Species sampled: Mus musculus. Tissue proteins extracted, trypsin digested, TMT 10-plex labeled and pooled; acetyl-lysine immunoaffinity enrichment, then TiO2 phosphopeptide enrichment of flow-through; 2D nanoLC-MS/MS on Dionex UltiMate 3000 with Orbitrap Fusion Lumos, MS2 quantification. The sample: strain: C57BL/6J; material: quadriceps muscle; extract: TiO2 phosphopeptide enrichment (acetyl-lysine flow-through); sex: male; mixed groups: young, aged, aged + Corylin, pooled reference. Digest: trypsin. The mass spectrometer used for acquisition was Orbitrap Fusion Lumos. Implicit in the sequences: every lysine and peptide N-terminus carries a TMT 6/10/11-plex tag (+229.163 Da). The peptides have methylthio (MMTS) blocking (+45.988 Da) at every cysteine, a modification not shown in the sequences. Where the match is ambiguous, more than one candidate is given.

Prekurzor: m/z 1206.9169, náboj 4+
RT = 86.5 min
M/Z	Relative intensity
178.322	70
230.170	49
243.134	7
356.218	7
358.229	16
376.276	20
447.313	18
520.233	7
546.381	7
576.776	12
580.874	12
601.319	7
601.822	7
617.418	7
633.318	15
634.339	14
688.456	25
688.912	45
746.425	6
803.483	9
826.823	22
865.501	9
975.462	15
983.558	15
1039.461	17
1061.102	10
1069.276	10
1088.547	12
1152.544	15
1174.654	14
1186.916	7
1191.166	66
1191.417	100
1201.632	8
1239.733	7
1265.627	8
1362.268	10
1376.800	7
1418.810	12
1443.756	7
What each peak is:
ion	m/z
y1	376.276
y2	447.313
y3	546.381
y4	617.418
y5	688.456
y6	803.483
y7++	580.874
y9++	688.912
y10++	746.425
y17++	1061.102
y18++	1239.733
y18+++	826.823
b1	358.229
b3	634.339
b6	1039.461
b7	1152.544
b8	1265.627
b6-CH4SO	975.462
b7-CH4SO	1088.547
b8-CH4SO	1201.632
b10-CH4SO	1443.756
ELI internal	356.218
cleaved tag	230.170
Sequences that fit:
1. QFEM[+15.9949]EELILELAAQVLEDKGVGFGLVDSEKDAAVAK, 90%
Modified residues: oxidation on M4
Theoretical neutral mass: 4823.6330 Da
Precursor mass error: +1.1 ppm
Matched intensity: 49%
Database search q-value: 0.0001
From protein: Calsequestrin-1 (Casq1, O09165)
Precursor neutral mass: 4823.638 Da
Order taken from the database: F2-E3, M4-E6, L9-D18, G20-V26, S28-E29